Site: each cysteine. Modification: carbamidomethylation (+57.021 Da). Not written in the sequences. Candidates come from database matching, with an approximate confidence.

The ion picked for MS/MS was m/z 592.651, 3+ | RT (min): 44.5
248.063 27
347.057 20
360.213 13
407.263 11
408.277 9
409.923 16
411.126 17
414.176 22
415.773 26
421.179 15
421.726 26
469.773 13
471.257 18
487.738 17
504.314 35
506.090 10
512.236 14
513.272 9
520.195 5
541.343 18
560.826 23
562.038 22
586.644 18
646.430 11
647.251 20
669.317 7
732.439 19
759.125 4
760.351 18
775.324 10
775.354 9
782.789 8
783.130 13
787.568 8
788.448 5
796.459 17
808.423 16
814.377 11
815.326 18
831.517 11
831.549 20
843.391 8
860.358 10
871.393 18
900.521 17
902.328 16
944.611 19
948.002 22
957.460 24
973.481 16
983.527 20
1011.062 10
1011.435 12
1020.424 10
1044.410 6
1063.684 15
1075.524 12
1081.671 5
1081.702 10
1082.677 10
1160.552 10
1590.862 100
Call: GQSCYVHLTLLPFIK
Probability correct: 90%
Mods: only the fixed ones
Chemical formula: C83H130N20O21S
Calculated monoisotopic mass: 1774.9440 Da
Bonds covered: 5 of 14
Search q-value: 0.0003
From protein: CTP synthase (pyrG, B8GW64)
Protein positions: 172-186
Neutral mass: 1774.931 Da
Order taken from the database: G1-Q2, S3-V6, L8-L11, F13-K15
Marked peaks:
407.263: y3
504.314: y4
541.343: y9 2+
586.644: precursor-H2O 3+
944.611: y8
1081.671: y9
1590.862: y13

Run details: The specimen is from Caulobacter vibrioides NA1000. Sample details: strain: NA1000; material: whole cells. The proteins were cleaved with trypsin. Acquisition instrument: timsTOF Pro.